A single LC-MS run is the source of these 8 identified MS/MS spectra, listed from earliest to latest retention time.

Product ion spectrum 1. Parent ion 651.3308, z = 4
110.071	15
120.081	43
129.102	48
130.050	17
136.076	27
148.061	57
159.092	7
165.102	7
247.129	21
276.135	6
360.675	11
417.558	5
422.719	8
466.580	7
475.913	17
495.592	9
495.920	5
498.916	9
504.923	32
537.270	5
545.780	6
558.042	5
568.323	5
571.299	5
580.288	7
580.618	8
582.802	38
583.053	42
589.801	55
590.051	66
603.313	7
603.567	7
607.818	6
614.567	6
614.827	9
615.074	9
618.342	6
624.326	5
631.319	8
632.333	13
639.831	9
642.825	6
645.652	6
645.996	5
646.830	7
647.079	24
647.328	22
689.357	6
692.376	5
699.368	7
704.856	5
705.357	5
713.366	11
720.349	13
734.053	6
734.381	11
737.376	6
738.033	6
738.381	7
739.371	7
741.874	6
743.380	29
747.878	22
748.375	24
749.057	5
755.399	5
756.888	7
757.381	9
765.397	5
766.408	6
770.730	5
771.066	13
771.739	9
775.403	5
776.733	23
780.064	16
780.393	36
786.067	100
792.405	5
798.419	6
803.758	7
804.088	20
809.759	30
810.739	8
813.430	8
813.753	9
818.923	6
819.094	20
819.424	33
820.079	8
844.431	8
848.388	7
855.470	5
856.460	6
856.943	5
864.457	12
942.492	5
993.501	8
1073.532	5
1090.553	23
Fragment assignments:
  120.08 immonium F
  130.05 b1
  136.08 immonium Y
  148.06 y1
  247.13 y2
  360.68 b5²⁺
  475.91 b11³⁺
  504.92 b12³⁺
  537.27 b13³⁺
  545.78 y9²⁺
  580.29 b14³⁺
  580.62 b14³⁺ isotope
  631.32 b10-NH3²⁺
  639.83 b10²⁺
  646.83 precursor-H2O⁴⁺
  647.08 precursor-NH3⁴⁺
  647.33 precursor-NH3⁴⁺ isotope
  704.86 b11-NH3²⁺
  705.36 b11-NH3²⁺ isotope
  713.37 b11²⁺
  720.35 b5
  743.38 b18³⁺
  747.88 b12-H2O²⁺
  748.38 b12-NH3²⁺
  756.89 b12²⁺
  786.07 b19³⁺
  819.09 b20³⁺
  819.42 b20³⁺ isotope
  864.46 y7
  993.50 y8
  1073.53 y9-NH3
  1090.55 y9
Matches:
1) [Acetyl]-SRRYDSRTTIFSPEGRLYQVE - 99%
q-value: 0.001
Protein: Proteasome subunit alpha type-4 (PSMA4, P25789)
Location: 2-22
Precursor neutral mass: 2601.294 Da
Order not shown by the fragments: R2-D5, S6-I10, G15-Y18

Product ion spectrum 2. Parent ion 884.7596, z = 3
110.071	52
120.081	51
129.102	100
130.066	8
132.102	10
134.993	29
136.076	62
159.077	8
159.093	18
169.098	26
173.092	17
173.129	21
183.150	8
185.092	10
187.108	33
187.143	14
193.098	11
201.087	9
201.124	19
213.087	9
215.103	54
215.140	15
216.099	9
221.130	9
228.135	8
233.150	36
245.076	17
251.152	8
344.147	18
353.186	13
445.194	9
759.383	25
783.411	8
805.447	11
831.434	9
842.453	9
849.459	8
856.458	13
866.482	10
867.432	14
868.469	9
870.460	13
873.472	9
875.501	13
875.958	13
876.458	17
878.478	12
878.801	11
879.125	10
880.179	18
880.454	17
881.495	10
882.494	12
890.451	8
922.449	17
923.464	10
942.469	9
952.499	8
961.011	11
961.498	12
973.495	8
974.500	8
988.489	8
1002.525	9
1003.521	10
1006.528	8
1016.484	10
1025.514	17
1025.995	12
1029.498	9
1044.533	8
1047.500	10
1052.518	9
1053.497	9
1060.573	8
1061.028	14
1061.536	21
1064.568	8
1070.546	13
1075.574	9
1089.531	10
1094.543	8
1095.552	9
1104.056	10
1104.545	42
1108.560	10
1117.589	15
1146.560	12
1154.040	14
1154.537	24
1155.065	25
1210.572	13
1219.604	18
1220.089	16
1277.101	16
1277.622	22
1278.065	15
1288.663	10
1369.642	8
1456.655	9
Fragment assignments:
  120.08 immonium F
  132.10 y1
  187.11 a2
  215.10 b2
  215.14 y2-H2O
  233.15 y2
  344.15 b3
  445.19 b4
  856.46 y8-H2O
  1003.52 y9-H2O
  1025.51 y18²⁺
  1052.52 y19-NH3²⁺
  1061.03 y19²⁺
  1061.54 y19²⁺ isotope
  1095.55 y20-H2O²⁺
  1104.55 y20²⁺
  1146.56 y21-NH3²⁺
  1154.04 b21²⁺
  1154.54 b21²⁺ isotope
  1155.07 y21²⁺
  1210.57 b22²⁺
  1219.60 y22²⁺
  1277.10 y23²⁺
Matches:
1) VDETSAEDEGVSQRKFLDGNELTL - 90%
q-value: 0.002
Protein: Chloride intracellular channel protein 1 (CLIC1, O00299)
Location: 152-175
Precursor neutral mass: 2651.257 Da
Order not shown by the fragments: E7-E21

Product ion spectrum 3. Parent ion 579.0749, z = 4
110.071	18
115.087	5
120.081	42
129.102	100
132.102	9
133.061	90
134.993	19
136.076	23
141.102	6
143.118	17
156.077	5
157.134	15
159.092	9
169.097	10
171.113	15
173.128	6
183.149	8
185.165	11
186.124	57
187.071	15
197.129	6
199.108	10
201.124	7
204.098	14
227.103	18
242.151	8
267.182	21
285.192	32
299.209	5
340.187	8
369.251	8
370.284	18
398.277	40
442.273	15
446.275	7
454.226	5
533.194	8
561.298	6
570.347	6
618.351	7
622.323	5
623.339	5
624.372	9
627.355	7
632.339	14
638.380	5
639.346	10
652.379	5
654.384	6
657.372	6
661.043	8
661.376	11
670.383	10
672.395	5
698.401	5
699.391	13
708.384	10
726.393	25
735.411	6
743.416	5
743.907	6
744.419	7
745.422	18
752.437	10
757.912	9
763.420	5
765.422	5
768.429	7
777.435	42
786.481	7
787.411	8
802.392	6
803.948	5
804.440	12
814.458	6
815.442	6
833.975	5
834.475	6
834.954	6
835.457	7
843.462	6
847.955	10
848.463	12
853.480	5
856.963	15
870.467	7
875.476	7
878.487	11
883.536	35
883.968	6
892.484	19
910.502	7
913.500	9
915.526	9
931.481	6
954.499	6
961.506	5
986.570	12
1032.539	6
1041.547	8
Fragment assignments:
  120.08 immonium F
  133.06 y1
  169.10 b2-NH3
  186.12 b2
  187.07 y2-NH3
  204.10 y2
  267.18 b3-H2O
  285.19 b3
  299.21 internal GKL
  340.19 internal IPE
  370.28 a4
  398.28 b4
  624.37 b6
  639.35 internal PELNGK
  654.38 b13²⁺
  657.37 y6
  670.38 b19³⁺
  787.41 y7-NH3
  804.44 y7
  834.48 b8-NH3
  875.48 y8
Matches:
1) GKVIPELNGKLTGMAFRVPTAN - 99%
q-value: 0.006
Protein: Glyceraldehyde-3-phosphate dehydrogenase (GAPDH, P04406)
Location: 218-239
Precursor neutral mass: 2312.270 Da
Order not shown by the fragments: G1-K2, P5-E6, L7-G13, R17-P19

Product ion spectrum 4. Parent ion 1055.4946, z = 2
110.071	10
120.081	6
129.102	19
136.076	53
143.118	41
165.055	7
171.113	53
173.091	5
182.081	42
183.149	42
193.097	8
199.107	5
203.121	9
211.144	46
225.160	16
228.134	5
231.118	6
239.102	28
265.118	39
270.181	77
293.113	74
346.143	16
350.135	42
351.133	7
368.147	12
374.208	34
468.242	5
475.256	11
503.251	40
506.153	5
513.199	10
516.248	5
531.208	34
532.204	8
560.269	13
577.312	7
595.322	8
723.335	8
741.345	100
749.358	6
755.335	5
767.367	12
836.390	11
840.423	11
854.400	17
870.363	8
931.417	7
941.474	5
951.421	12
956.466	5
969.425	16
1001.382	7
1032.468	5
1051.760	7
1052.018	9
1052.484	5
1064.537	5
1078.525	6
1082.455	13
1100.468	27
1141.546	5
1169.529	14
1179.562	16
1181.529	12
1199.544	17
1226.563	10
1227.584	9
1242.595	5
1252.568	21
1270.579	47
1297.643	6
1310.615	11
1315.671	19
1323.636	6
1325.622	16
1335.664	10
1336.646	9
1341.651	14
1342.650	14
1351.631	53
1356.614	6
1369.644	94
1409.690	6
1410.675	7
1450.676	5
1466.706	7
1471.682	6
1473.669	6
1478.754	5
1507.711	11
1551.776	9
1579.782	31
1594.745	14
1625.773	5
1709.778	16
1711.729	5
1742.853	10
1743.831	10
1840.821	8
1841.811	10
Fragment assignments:
  110.07 immonium H
  136.08 immonium Y
  143.12 a2
  171.11 b2
  182.08 y1
  183.15 internal PI-CO
  203.12 internal VM-CO
  211.14 internal PI
  231.12 internal VM
  239.10 y2
  265.12 internal YE-CO
  270.18 b3
  293.11 internal YE
  346.14 internal VMD
  350.14 y3-H2O
  368.15 y3
  374.21 internal PIY
  503.25 internal PIYE
  513.20 y4-H2O
  516.25 b5
  531.21 y4
  560.27 internal PIYEG
  723.34 y6-H2O
  741.35 y6
  840.42 y7
  931.42 b10
  941.47 y8
  1032.47 b11
  1078.53 y9
  1169.53 b12
  1179.56 y10
  1252.57 b13-H2O
  1270.58 b13
  1335.66 y12
  1341.65 a14
  1342.65 a14 isotope
  1351.63 b14-H2O
  1369.64 b14
  1450.68 y13
  1466.71 b15
  1507.71 y14
  1579.78 b16
  1594.75 y15
  1709.78 y16
  1742.85 b17
  1840.82 y17
  1841.81 y17 isotope
Matches:
1) GIVMDSGDGVTHTVPIYEGY - 99%
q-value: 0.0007
Precursor neutral mass: 2108.975 Da
Order not shown by the fragments: G1-I2, G9-V10

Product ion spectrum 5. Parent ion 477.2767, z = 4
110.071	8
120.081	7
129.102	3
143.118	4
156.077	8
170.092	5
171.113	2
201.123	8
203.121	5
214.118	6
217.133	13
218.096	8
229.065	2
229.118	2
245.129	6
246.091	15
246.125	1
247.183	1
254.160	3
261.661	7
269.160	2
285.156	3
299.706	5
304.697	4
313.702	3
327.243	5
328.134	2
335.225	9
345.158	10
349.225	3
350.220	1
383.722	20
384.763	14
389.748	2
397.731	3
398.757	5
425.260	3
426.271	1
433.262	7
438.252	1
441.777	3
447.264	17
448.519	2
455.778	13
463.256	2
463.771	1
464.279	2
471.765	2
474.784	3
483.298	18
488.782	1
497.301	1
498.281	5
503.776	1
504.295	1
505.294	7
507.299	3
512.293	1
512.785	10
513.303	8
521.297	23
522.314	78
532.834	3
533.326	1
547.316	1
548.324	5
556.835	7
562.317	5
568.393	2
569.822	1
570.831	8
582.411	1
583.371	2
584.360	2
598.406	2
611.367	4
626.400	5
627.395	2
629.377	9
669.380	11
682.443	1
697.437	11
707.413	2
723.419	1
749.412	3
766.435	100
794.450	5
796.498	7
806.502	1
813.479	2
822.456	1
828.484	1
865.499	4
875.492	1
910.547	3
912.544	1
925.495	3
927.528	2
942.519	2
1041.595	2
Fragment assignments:
  110.07 immonium H
  120.08 immonium F
  143.12 internal AV-CO
  156.08 y1
  171.11 internal AV
  201.12 a2
  214.12 internal VN
  217.13 internal PF-CO
  218.10 internal NM-CO
  229.12 b2
  245.13 internal PF
  246.09 internal NM
  254.16 internal PR
  261.66 y4²⁺
  269.16 y2
  285.16 internal AVN
  304.70 b5-H2O²⁺
  313.70 b5²⁺
  345.16 internal VNM
  349.23 b6²⁺
  383.72 y6²⁺
  389.75 b7-H2O²⁺
  398.76 b7²⁺
  425.26 y3
  433.26 y7²⁺
  447.26 b8-NH3²⁺
  448.52 y15⁴⁺
  455.78 b8²⁺
  498.28 internal PFPR
  505.29 y4-NH3
  512.29 b9-H2O²⁺
  512.79 b9-NH3²⁺
  521.30 b9²⁺
  522.31 y4
  562.32 b10-NH3²⁺
  570.83 b10²⁺
  598.41 a5
  611.37 internal PFPRL
  626.40 b5
  669.38 y5
  697.44 b6
  749.41 y6-NH3
  766.44 y6
  796.50 b7
  865.50 y7
  910.55 b8
  1041.60 b9
Matches:
1) DLRKLAVNMVPFPRLH - 99%
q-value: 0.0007
Precursor neutral mass: 1905.078 Da
Order not shown by the fragments: R3-L5

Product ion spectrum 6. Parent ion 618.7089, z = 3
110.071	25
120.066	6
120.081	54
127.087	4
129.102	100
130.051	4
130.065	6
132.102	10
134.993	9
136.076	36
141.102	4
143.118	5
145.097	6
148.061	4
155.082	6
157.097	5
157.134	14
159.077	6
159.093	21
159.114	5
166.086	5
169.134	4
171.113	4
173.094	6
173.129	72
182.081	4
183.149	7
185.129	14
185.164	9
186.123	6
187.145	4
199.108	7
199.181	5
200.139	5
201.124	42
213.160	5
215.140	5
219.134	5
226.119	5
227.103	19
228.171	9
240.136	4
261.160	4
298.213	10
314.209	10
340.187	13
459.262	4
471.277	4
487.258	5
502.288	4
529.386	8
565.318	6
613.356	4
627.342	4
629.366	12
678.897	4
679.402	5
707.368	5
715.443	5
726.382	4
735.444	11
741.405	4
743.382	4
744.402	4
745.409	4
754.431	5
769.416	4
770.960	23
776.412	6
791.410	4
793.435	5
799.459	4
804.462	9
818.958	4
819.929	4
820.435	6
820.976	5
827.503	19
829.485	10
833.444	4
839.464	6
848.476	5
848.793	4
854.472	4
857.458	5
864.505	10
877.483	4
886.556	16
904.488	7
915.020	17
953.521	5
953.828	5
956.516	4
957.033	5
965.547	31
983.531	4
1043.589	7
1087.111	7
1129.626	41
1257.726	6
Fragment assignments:
  129.10 y1-H2O
  159.09 immonium W
  173.13 a2
  201.12 b2
  298.21 internal LLA
  314.21 b3
  565.32 y9²⁺
  629.37 y10²⁺
  678.90 y11²⁺
  679.40 y11²⁺ isotope
  726.38 internal PEVWTL
  735.44 y12²⁺
  770.96 y13²⁺
  804.46 y6
  827.50 y14²⁺
  1129.63 y9
  1257.73 y10
Matches:
1) SLLALVKPEVWTLKEK - 90%
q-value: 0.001
Protein: Proteasome activator complex subunit 2 (PSME2, Q9UL46)
Location: 102-117
Precursor neutral mass: 1853.105 Da
Order not shown by the fragments: S1-L2, P8-V10, W11-K16

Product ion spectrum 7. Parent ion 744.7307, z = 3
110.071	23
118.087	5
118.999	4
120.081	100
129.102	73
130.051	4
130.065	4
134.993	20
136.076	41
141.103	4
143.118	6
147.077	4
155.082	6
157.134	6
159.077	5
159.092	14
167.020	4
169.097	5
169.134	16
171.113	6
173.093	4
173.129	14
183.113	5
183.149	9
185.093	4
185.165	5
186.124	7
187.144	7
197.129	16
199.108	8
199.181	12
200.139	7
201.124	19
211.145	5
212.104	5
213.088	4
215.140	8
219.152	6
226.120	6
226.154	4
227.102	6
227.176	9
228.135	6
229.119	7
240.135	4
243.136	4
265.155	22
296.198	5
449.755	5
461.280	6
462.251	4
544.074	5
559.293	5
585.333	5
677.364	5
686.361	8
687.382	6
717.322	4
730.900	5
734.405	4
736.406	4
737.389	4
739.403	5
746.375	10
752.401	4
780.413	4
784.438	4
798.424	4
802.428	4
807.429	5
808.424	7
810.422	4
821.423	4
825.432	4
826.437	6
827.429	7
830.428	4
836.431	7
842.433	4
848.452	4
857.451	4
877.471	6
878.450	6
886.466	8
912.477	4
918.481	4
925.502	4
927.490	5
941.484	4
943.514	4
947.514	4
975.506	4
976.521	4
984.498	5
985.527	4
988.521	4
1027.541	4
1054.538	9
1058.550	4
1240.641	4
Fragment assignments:
  118.09 y1
  120.08 immonium F
  265.16 y2
  461.28 y4
  559.29 b5
  677.36 b12-H2O²⁺
  686.36 b12²⁺
  687.38 b6
  784.44 b7
  798.42 b14-H2O²⁺
  807.43 b14²⁺
  827.43 b15-NH3²⁺
  886.47 b16²⁺
  975.51 b18-H2O²⁺
Matches:
1) MKDAIKPNLMQTLEGTPVFV - 90%
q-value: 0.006
Precursor neutral mass: 2231.170 Da
Order not shown by the fragments: M1-I5, N8-T12, L13-E14, G15-T16, P17-V18

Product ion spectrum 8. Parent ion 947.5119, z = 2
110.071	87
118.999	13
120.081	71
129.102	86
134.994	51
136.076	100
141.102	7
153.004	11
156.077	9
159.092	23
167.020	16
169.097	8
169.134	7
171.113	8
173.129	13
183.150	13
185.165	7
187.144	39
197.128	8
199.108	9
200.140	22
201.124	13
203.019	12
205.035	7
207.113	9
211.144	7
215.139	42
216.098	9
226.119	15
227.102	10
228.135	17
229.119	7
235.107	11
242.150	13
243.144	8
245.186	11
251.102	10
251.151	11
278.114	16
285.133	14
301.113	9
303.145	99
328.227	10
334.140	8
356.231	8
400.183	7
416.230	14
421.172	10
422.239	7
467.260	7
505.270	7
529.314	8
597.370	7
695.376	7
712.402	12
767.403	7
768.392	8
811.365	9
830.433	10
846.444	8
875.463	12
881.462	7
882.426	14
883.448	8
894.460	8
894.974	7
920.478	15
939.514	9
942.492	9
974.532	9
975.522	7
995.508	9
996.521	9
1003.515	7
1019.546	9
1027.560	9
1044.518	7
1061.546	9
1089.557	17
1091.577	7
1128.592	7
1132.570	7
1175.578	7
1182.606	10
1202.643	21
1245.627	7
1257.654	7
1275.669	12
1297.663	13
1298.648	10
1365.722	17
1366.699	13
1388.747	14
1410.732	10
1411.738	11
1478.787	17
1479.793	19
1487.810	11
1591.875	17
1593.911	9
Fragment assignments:
  110.07 immonium H
  120.08 immonium F
  136.08 immonium Y
  200.14 internal NL-CO
  201.12 internal LD-CO
  226.12 b2-NH3
  228.14 internal NL
  229.12 internal LD
  242.15 internal LQ
  243.14 b2
  251.15 internal IH
  285.13 y2-H2O
  303.15 y2
  356.23 b3
  416.23 y3
  467.26 b4-NH3
  529.31 y4
  597.37 b5
  695.38 b6-NH3
  712.40 b6
  875.46 b7
  883.45 y14²⁺
  920.48 y7
  974.53 b8
  1019.55 y8
  1089.56 b9
  1182.61 y9
  1202.64 b10
  1297.66 y10
  1365.72 b11
  1410.73 y11
  1411.74 y11 isotope
  1478.79 b12
  1479.79 b12 isotope
  1591.88 b13
Matches:
1) KNLQLDYVDLYLIHF - 99%
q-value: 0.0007
Precursor neutral mass: 1893.009 Da
Order not shown by the fragments: H14-F15

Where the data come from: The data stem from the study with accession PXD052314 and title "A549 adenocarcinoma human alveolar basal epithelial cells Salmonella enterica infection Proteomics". The study covers Escherichia coli and Homo sapiens. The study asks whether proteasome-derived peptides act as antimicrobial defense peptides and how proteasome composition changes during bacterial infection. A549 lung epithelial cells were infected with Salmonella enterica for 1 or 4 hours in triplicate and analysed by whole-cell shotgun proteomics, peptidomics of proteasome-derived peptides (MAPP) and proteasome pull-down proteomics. These are peptides measured without any protease digest. For these measurements the instrument was Orbitrap Exploris 480 and fragmentation was done by HCD.